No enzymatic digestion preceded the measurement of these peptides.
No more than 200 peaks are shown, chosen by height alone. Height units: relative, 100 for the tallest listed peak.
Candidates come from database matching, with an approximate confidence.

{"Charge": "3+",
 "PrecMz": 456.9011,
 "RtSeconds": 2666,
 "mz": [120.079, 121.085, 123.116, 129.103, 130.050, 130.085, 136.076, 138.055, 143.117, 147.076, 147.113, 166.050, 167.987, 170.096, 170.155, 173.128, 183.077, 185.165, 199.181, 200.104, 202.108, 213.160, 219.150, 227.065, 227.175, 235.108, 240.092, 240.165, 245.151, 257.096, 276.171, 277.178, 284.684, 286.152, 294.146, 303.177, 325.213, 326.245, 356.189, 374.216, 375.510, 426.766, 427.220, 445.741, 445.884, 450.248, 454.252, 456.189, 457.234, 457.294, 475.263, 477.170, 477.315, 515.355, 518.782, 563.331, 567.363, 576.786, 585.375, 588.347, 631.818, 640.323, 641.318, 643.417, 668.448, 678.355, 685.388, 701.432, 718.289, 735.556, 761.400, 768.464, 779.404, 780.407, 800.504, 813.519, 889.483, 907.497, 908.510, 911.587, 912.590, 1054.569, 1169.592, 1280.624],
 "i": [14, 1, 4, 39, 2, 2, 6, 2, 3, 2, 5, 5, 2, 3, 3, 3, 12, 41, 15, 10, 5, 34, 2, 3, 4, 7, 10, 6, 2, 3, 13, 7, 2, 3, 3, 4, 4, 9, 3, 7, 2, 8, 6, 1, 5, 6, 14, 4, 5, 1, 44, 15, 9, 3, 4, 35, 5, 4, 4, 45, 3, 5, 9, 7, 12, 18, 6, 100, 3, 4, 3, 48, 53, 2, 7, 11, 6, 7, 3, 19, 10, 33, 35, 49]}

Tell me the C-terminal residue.
Glutamine, i.e. Q.

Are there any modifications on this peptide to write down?
No.

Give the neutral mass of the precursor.
1367.681 Da. Working: subtract the proton mass 1.00728 from the m/z, then multiply by 3.

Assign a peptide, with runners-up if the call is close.
1. AQDFKTDLRFQ, probability 0.99

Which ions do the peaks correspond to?
147.076 y1, 294.146 y2, 450.248 y3, 563.331 y4, 678.355 y5, 779.404 y6, 907.497 y7, 454.252 y7^2, 1054.569 y8, 1169.592 y9, 200.104 b2, 130.050 y1-NH3, 761.400 y6-H2O, 889.483 y7-H2O, 445.741 y7-NH3^2, 518.782 y8-H2O^2, 576.786 y9-NH3^2, 1280.624 y10-NH3, 640.323 y10-H2O^2, 183.077 b2-NH3, 120.079 imm(F), 780.407 y6 iso1
Likely also present: LVIITAGAR/2 at m/z 457.30, with 213.160 b2, 303.177 y3, 326.245 b3, 374.216 y4, 475.263 y5, 588.347 y6, 701.432 y7, 800.504 y8